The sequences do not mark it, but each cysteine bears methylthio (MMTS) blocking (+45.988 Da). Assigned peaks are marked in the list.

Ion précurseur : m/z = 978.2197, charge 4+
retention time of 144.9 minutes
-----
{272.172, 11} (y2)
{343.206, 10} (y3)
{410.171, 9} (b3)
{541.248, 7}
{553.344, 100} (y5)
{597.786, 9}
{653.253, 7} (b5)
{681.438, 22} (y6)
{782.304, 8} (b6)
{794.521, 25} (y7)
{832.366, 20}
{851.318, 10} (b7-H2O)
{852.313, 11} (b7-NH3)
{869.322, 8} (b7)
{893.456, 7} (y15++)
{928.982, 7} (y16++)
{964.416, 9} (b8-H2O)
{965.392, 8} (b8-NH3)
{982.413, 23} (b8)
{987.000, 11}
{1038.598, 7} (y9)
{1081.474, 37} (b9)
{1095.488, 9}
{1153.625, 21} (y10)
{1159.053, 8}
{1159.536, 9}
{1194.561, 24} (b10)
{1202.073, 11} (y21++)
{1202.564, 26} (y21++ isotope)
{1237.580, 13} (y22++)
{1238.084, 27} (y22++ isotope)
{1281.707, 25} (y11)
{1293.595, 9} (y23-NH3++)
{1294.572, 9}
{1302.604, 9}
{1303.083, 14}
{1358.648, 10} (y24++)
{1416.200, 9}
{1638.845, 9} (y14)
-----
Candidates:
- M(ox)VYNEESIVLLEASNDDDAFLEDKDEDIKPIAPR | 0.99
Theoretical neutral mass: 3908.8514 Da
Mass error: -0.4 ppm

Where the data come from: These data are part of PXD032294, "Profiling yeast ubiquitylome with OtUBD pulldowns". Organism(s): Saccharomyces cerevisiae. Conditions of this sample: material: whole cell lysate, affinity pulldown eluate; medium: YPD; time: mid-exponential phase. Proteins were digested with trypsin. Spectra from Q Exactive.